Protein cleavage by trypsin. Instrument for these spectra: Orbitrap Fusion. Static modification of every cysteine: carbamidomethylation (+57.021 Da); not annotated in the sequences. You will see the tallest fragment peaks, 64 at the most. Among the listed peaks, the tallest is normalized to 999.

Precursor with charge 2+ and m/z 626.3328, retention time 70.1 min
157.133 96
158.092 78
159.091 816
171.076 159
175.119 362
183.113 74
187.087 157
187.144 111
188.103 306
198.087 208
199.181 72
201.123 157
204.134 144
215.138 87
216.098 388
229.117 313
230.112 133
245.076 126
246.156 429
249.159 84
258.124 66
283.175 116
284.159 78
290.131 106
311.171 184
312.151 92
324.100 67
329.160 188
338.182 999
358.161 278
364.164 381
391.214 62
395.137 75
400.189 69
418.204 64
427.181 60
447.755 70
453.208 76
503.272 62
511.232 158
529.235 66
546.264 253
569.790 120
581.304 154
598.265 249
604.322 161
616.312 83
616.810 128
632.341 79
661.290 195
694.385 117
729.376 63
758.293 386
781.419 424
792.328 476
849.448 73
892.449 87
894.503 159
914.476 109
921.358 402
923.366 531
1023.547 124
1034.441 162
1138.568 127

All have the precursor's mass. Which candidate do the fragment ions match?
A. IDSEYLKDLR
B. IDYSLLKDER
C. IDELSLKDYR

Answer: C

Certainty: very strong, 99%
Peaks accounted for:
ion	m/z
y1-NH3+	158.092
y1+	175.119
a2+	201.123
b2+	229.117
y2+	338.182
b3+	358.161
y6++	391.214
y7++	447.755
y3+	453.208
y8-H2O++	503.272
y9++	569.790
y4+	581.304
y5+	694.385
y6+	781.419
y7+	894.503
b8+	914.476
y8+	1023.547
y9+	1138.568
Probable co-eluting peptide: NTLYCSFCGK, charge 2, m/z 625.27; its peaks: y2+ 204.134, b2+ 216.098, y3+ 364.164, y4+ 511.232, y5+ 598.265, y6+ 758.293, y7+ 921.358, y8+ 1034.441